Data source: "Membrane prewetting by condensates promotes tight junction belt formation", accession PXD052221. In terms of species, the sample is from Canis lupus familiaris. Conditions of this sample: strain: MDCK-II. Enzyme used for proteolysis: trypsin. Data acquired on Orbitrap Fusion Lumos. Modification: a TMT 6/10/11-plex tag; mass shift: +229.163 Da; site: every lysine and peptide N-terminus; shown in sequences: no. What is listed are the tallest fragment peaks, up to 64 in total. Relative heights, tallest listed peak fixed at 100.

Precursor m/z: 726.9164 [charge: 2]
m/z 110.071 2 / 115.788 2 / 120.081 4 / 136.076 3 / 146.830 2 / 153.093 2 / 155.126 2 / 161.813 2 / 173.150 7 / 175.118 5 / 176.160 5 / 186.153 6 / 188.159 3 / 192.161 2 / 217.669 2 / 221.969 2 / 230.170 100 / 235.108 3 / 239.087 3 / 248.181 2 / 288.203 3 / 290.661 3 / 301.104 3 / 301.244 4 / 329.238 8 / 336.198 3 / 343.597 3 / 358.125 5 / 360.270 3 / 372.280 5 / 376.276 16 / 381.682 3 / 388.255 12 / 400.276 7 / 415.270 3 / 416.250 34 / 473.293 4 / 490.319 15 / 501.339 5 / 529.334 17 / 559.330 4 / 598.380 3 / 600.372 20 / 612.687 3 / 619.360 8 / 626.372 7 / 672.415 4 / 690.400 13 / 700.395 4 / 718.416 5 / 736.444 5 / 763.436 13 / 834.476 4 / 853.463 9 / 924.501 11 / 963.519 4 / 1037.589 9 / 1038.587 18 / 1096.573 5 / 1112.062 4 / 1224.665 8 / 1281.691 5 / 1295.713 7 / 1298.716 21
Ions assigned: 376.28 (y1 +K); 490.32 (y2 +N); 619.36 (y3 +E); 690.40 (y4 +A); 853.46 (y5 +Y); 924.50 (y6 +A); 1037.59 (y7 +L); 416.25 (b1 +W); 529.33 (b2 +L); 600.37 (b3 +A); 763.44 (b4 +Y); 834.48 (b5 +A); 963.52 (b6 +E); 473.29 (y2-NH3); 388.26 (a1); 501.34 (a2); 136.08 (imm. Y); 230.17 (tag ion)
Best hit: WLAYAENK (confidence 99%)
Modified residues: only the fixed ones; Elemental formula: C63[13C]8H107N13[15N]2O17; Theoretical neutral mass: 1451.8178 Da; Intensity explained: 59%; Cleavages seen: 7 of 7; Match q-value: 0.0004; Protein's organism: Canis lupus